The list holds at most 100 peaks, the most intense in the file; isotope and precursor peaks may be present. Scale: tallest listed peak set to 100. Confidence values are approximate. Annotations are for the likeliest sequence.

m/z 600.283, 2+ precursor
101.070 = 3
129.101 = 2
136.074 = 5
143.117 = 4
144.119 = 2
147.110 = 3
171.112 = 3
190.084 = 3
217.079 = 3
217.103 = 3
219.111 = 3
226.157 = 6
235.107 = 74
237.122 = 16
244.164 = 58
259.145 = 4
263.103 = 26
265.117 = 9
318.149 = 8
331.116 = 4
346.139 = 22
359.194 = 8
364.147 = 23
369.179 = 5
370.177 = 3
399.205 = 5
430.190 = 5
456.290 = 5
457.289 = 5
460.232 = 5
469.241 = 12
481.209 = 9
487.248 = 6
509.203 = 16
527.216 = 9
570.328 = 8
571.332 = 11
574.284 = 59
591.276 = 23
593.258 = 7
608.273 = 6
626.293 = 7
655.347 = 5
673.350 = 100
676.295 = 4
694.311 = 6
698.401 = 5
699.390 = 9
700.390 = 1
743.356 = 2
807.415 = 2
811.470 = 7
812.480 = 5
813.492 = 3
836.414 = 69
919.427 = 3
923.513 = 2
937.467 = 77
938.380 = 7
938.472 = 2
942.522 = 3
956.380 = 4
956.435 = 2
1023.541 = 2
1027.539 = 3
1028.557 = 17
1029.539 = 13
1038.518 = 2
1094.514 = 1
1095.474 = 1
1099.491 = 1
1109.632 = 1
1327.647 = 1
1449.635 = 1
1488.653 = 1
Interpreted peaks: 147.110: y1 | 244.164: y2 | 359.194: y3 | 487.248: y4 | 574.284: y5 | 673.350: y6 | 836.414: y7 | 937.467: y8 | 469.241: y8 2+ | 263.103: b2 | 364.147: b3 | 527.216: b4 | 626.293: b5 | 129.101: y1-H2O | 226.157: y2-H2O | 655.347: y6-H2O | 460.232: y8-H2O 2+ | 346.139: b3-H2O | 509.203: b4-H2O | 608.273: b5-H2O | 938.380: b8-H2O | 235.107: a2 | 591.276: prec-H2O 2+ | 237.122: internal-TY-CO | 265.117: internal-TY | 430.190: internal-VSQD | 101.070: imm. Q | 136.074: imm. Y | 938.472: y8 M+1
Candidate sequences:
1. DFTYVSQDPK: very high
Backbone bonds with an ion: 8 of 9 | Protein match: Trifunctional enzyme subunit beta, mitochondrial (HADHB, A0A8D1ME30) | Order not shown by the fragments: D1-F2

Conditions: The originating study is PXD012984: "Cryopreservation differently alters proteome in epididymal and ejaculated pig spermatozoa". Biological source: Sus scrofa domesticus. Proteins were subjected to digestion with trypsin. Which instrument? TripleTOF 5600.